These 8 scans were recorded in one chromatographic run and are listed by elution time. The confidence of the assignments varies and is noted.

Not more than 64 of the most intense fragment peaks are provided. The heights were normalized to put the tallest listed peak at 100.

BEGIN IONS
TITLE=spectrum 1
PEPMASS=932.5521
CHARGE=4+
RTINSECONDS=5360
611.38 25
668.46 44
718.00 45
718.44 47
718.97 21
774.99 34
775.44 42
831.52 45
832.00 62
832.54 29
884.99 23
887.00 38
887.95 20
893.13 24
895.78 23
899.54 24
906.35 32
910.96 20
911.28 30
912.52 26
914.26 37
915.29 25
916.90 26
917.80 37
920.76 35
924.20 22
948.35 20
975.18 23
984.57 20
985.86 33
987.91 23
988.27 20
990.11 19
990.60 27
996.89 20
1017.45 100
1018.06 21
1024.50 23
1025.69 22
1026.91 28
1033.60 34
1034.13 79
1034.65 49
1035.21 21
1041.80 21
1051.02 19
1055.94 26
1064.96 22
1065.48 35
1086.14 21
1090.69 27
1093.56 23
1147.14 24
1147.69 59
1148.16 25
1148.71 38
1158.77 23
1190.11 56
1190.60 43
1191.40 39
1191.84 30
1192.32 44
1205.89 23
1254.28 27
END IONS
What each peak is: 831.52 b10++, 718.00 b8++, 668.46 b7++, 1033.60 y13++, 774.99 b9++, 611.38 b6++, 1147.14 y15++, 1205.89 b17++, 1041.80 y4+, 990.11 y12++
Matches: {"[TMTpro]-K[TMTpro]TAALQNVNISGSFELQLYTGK[TMTpro]K[TMTpro]": 0.90}
PTMs: a TMTpro tag on the N-terminus, a TMTpro tag on K1, a TMTpro tag on K22 and a TMTpro tag on K23 | Theoretical neutral mass: 3726.1826 Da | Precursor mass error: -0.9 ppm | Measured neutral mass: 3726.179 Da

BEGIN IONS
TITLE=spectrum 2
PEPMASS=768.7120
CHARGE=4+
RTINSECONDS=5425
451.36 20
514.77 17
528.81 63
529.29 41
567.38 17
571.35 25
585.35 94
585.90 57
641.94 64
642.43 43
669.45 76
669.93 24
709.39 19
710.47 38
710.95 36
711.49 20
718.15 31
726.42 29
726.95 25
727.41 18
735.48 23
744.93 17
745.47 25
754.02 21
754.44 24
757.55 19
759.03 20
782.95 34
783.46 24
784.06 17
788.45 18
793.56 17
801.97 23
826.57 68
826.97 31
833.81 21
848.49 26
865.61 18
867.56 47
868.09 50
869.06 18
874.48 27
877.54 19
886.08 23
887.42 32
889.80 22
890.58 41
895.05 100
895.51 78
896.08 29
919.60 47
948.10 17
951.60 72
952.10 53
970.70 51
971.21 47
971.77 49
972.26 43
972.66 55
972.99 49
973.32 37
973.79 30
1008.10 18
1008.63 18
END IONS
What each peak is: none made
Matches: no confident match
Measured neutral mass: 3070.819 Da

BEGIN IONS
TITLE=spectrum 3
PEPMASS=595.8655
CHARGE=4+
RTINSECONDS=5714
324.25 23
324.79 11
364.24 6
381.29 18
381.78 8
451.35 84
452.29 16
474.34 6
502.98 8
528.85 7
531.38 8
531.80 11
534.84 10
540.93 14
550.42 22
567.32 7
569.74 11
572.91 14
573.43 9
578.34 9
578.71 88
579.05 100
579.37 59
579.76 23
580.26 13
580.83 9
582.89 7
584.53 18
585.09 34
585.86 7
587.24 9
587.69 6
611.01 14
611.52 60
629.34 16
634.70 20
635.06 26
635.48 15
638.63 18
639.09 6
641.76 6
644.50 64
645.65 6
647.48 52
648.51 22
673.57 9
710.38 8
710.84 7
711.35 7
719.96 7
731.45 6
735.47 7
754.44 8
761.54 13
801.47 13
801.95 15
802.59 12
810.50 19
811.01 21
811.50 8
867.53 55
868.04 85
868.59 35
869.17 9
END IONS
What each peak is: 579.05 b13+++, 451.35 y1+, 644.50 b15+++, 867.53 b13++, 647.48 y3+, 550.42 y2+, 648.51 y3+ 13C, 810.50 b12++, 452.29 y1+ 13C, 761.54 y4+, 710.38 b10++, 735.47 b4+, 528.85 b7++, 567.32 b2+, 731.45 y10++
Matches: {"[TMTpro]-YVPAIAHLIHSLNPVK[TMTpro]": 0.99}
PTMs: a TMTpro tag on the N-terminus and a TMTpro tag on K16 | Theoretical neutral mass: 2379.4288 Da | Precursor mass error: +1.7 ppm | Measured neutral mass: 2379.433 Da

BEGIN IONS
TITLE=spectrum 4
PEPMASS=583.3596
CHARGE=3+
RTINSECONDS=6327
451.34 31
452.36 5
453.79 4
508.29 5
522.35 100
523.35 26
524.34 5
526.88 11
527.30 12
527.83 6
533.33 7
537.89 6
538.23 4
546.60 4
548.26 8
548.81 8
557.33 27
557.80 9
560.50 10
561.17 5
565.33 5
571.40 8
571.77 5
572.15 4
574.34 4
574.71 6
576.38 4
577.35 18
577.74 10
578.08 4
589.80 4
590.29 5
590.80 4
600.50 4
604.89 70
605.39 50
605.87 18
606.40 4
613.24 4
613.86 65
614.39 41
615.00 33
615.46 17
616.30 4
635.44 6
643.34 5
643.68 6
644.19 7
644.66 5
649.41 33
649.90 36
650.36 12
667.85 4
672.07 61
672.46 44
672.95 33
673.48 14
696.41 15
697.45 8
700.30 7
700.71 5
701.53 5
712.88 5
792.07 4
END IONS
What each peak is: 522.35 y2+, 613.86 b8++, 605.39 y8++, 451.34 y1+, 557.33 b7++, 523.35 y2+ 13C, 577.74 parent-H2O+++, 635.44 y3+
Matches: {"[TMTpro]-FSFLVNTLAK[TMTpro]": 0.55}
Measured neutral mass: 1747.057 Da

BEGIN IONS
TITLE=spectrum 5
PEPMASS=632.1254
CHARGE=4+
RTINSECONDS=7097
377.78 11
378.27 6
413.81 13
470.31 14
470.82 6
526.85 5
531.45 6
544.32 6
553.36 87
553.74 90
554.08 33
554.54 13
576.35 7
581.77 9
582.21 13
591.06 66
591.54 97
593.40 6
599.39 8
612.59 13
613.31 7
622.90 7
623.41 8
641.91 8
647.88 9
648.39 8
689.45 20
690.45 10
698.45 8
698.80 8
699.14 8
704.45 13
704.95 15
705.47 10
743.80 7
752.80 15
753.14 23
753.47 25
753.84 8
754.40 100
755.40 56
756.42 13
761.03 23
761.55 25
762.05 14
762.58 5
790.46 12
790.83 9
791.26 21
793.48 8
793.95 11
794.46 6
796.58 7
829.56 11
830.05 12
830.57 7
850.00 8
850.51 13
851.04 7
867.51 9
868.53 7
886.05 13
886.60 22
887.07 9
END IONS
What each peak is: none made
Matches: no confident match
Measured neutral mass: 2524.472 Da

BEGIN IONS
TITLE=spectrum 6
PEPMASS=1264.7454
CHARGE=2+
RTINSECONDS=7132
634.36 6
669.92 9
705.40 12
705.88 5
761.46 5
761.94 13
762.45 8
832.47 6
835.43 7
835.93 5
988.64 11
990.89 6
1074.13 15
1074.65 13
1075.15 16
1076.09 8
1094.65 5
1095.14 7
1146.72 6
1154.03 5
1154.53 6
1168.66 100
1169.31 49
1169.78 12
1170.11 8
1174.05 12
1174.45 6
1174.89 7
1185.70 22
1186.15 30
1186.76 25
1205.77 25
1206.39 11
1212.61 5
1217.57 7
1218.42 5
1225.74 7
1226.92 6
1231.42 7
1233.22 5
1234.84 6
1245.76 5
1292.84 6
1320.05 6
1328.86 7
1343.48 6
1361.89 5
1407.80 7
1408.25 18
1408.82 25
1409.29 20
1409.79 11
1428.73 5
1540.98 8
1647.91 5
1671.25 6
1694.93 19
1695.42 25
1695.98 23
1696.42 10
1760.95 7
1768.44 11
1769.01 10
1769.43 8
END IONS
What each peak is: none made
Matches: no confident match
Measured neutral mass: 2527.476 Da

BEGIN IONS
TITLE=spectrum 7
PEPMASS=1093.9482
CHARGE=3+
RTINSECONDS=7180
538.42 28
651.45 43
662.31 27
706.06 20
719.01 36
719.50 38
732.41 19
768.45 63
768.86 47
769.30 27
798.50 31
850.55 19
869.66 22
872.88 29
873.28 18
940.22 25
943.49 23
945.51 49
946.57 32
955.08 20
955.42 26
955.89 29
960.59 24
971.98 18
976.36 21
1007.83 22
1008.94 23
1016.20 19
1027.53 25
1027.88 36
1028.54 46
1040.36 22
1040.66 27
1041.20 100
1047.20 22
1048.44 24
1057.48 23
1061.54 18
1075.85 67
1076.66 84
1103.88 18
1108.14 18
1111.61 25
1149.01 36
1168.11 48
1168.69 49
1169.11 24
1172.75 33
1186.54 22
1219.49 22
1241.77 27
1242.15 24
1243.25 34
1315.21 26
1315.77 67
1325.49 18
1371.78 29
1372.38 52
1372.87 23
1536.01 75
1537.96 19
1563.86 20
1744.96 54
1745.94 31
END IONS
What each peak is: 1536.01 b10+, 768.45 b10++, 1744.96 y12+, 945.51 y5+, 1168.11 b17++, 651.45 y3+, 719.01 b9++, 1172.75 y7+, 946.57 y5+ 13C, 1745.94 y12+ 13C, 798.50 y4+, 872.88 y12++, 1371.78 b20++, 538.42 y2+, 1040.66 y6-H2O+, 662.31 b8++, 1241.77 b18++, 1315.21 b19++, 940.22 b13++, 1111.61 b16++
Matches: {"[TMTpro]-FNRPFLMIIVPMDTQNIFFISK[TMTpro]": 0.90}
PTMs: a TMTpro tag on the N-terminus and a TMTpro tag on K22 | Theoretical neutral mass: 3278.8209 Da | Precursor mass error: +0.6 ppm | Measured neutral mass: 3278.823 Da

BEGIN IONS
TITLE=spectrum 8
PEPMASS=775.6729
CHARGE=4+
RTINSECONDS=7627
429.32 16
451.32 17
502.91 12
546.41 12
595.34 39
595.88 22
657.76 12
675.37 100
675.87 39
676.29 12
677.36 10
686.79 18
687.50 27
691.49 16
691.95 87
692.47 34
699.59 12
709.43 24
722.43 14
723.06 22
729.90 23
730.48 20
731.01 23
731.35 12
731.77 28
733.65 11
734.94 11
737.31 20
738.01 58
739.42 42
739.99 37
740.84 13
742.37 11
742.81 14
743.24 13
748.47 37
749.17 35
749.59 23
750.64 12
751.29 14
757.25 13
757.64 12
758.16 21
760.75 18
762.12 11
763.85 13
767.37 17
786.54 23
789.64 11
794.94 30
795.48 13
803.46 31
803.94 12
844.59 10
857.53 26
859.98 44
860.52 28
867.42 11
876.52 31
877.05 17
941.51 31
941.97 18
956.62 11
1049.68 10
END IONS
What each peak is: none made
Matches: none found
Measured neutral mass: 3098.662 Da

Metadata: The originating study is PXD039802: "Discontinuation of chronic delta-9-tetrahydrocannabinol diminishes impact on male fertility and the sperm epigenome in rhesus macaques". Derived from Macaca mulatta. Experimental condition: run type: fraction series; material: seminal fluid; mixed conditions: pre-THC, moderate THC, heavy THC and post-discontinuation samples plus pooled reference. Proteins were cut into peptides with trypsin. Instrument = Orbitrap Fusion. Fragments were measured at unit resolution, so match them within 0.5 m/z.